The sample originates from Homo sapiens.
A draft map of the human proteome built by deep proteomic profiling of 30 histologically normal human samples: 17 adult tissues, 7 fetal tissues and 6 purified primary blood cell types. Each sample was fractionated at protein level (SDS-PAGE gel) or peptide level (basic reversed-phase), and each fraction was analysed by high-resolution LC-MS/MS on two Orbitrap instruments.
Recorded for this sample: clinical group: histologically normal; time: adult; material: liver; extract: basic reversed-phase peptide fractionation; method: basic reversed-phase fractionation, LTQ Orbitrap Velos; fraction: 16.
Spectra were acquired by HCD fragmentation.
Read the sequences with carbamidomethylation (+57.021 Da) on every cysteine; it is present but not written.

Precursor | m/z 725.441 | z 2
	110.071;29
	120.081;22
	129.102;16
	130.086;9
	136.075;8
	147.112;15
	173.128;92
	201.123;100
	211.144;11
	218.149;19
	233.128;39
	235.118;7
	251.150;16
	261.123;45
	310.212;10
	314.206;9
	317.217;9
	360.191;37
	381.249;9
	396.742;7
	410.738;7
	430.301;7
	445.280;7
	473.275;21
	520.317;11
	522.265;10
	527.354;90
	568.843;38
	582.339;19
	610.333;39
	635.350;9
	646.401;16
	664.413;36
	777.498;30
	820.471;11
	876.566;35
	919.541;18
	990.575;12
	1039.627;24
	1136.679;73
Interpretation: SLLPYVLHPLVAK [almost certain, 99%]
Chemical formula: C71H116N16O16 | Calculated monoisotopic mass: 1448.8755 Da | Explained intensity: 86% | Observed mass: 1448.867 Da
Fragment annotation:
immonium H	110.071
y_1-H2O	129.102
y_1-NH3	130.086
immonium Y	136.075
y_1	147.112
a_2	173.128
b_2	201.123
internal LP	211.144
y_2	218.149
internal PY-CO	233.128
internal HP	235.118
internal LH	251.150
internal PY	261.123
internal PLV	310.212
b_3	314.206
y_3	317.217
internal PYV	360.191
internal PLVA	381.249
y_4	430.301
internal LPYV	473.275
y_9 2+	520.317
y_5	527.354
y_10 2+	568.843
internal PYVLH	610.333
y_6	664.413
y_7	777.498
y_8	876.566
y_9	1039.627
y_10	1136.679